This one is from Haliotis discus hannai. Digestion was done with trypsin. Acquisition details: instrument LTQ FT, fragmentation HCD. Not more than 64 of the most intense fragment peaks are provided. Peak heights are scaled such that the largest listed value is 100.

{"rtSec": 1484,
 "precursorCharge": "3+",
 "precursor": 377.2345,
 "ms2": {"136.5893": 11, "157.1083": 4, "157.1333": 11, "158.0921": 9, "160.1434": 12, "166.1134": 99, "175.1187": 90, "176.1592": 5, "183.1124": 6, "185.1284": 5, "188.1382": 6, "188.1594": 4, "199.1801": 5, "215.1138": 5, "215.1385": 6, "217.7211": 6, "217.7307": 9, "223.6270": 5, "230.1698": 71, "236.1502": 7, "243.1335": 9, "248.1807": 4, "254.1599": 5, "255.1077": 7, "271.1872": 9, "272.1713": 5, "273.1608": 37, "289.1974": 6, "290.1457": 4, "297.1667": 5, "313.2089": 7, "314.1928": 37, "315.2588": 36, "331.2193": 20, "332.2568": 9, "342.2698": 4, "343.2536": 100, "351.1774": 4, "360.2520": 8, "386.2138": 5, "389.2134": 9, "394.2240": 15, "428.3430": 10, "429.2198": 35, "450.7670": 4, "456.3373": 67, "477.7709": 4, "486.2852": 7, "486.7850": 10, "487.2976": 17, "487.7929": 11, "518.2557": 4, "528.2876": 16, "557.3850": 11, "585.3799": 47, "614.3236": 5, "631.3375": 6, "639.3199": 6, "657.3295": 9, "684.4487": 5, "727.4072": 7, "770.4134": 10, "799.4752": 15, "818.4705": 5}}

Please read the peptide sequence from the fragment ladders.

With m/z 377.2345 and charge 3+, the precursor has a neutral mass of 1128.682 Da.

b ladder (N-terminus first), start = proton (1.007):
b1 343.2536: +342.2463 = L/I with the terminal +229.16
b2 456.3373: +113.0837 = L/I
b3 585.3799: +129.0426 = E
b4 684.4487: +99.0688 = V
b5 799.4752: +115.0265 = D
From the last b ion up to MH+ less water: 312.20 = perhaps R + R

Sequence with mass gaps: [TMT6plex]-LLEVD<gap 312.20>. Each L may be isoleucine.

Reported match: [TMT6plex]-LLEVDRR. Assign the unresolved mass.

The gap of 312.20 is RR, calculated 312.202.
Calculated mass 1128.682 Da; observed 1128.682 Da.

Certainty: 99%
Peak annotations:
y1-H2O: 157.1083
y1-NH3: 158.0921
y2^2+: 166.1134
y1: 175.1187
y3-NH3^2+: 215.1138
int. LE-CO: 215.1385
y3^2+: 223.6270
tag ion: 230.1698
int. LE: 243.1335
y4^2+: 273.1608
y2-H2O: 313.2089
y2-NH3: 314.1928
a1: 315.2588
y2: 331.2193
b1: 343.2536
y6^2+: 394.2240
a2: 428.3430
y3-NH3: 429.2198
b2: 456.3373
y4-NH3: 528.2876
a3: 557.3850
b3: 585.3799
y5-NH3: 657.3295
b4: 684.4487
y6-NH3: 770.4134
b5: 799.4752